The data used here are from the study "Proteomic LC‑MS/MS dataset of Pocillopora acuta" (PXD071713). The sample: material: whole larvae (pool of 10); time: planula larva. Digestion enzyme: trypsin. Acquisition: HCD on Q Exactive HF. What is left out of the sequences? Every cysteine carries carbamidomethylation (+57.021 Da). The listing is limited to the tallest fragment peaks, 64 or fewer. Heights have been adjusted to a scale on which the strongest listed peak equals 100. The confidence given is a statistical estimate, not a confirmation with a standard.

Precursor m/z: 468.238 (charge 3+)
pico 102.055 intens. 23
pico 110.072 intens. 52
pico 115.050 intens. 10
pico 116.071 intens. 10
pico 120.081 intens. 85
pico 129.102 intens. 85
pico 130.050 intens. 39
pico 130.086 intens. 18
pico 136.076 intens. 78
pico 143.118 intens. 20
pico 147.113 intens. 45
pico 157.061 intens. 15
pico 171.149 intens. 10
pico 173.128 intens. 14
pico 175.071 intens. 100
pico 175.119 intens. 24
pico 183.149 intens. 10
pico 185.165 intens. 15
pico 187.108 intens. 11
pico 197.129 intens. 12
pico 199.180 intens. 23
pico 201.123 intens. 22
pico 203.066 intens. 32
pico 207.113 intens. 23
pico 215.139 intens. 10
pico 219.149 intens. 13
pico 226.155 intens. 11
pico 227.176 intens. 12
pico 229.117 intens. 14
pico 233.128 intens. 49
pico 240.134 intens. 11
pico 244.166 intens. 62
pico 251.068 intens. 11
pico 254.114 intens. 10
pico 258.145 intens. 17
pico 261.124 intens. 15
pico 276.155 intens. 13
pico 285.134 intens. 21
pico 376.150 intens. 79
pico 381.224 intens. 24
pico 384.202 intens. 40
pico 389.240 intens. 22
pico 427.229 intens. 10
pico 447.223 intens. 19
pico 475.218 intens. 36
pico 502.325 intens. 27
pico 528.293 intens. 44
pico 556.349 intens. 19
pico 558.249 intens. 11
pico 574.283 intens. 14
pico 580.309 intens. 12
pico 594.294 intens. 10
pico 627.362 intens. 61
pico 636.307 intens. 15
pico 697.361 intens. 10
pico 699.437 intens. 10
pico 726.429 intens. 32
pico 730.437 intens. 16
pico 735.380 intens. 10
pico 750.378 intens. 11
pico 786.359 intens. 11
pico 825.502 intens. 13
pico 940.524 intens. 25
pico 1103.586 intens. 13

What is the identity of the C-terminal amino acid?
Lysine (K)

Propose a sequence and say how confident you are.
DSPYDVVVFHPK
Match probability: 0.99
Next best: none in contention

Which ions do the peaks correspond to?
147.113 = y(1); 244.166 = y(2); 381.224 = y(3); 528.293 = y(4); 627.362 = y(5); 726.429 = y(6); 825.502 = y(7); 940.524 = y(8); 1103.586 = y(9); 203.066 = b(2); 129.102 = y(1)-H2O; 130.086 = y(1)-NH3; 226.155 = y(2)-H2O; 175.071 = a(2); 233.128 = int(PY-CO); 261.124 = int(PY); 285.134 = int(FH); 376.150 = int(PYD); 384.202 = int(VFH); 475.218 = int(PYDV); 574.283 = int(PYDVV); 110.072 = imm. H; 120.081 = imm. F; 136.076 = imm. Y

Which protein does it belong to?
hydroxymethylbilane synthase (pdam_00007985, A0A3M6U4K3, Pocillopora damicornis), residues 109 to 120 (not unique: other genes encoding it, 1).

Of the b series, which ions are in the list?
b2.

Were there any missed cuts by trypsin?
It has none.

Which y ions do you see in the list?
y1, y2, y3, y4, y5, y6, y7, y8 and y9.